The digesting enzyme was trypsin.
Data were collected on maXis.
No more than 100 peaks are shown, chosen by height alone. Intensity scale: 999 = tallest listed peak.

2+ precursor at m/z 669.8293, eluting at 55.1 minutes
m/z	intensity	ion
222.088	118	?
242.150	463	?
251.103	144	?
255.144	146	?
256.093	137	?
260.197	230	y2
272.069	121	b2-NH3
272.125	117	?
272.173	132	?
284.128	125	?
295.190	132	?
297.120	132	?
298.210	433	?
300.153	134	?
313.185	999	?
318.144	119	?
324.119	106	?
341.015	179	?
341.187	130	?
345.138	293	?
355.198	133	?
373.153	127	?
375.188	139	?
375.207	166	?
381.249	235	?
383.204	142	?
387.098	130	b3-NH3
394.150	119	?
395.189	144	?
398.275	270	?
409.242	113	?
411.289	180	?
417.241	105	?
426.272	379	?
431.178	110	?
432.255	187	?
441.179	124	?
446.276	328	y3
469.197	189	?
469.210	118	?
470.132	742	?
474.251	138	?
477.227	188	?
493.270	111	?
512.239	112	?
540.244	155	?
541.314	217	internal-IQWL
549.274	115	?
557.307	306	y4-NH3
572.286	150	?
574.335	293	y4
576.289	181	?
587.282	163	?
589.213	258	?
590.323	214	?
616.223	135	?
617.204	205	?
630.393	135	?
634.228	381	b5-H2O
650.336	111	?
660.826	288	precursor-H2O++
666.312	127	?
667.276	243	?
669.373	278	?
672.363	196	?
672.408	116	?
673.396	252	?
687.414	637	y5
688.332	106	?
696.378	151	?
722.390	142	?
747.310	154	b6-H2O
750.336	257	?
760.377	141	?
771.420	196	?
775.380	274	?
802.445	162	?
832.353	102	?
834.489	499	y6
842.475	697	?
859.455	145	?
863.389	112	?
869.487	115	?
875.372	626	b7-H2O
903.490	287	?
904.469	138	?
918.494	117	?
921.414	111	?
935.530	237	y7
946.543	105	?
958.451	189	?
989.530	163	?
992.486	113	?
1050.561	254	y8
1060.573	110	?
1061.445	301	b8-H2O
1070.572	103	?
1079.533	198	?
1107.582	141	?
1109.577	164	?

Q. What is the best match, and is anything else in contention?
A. QC(+57.02)DTFIQWLK
Confidence: 99%

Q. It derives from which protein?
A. Translation initiation factor eIF2B subunit epsilon (At2g34970, O64760), residues 702 to 711 (shared; other genes: 2).

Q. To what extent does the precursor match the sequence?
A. With a calculated m/z of 669.8292, the error comes to +0.2 ppm.

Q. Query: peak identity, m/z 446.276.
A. Ion y3 is the peak at m/z 446.276: the last 3 residues (WLK), charge 1+.

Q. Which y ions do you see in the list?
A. y2, y3, y4, y5, y6, y7 and y8.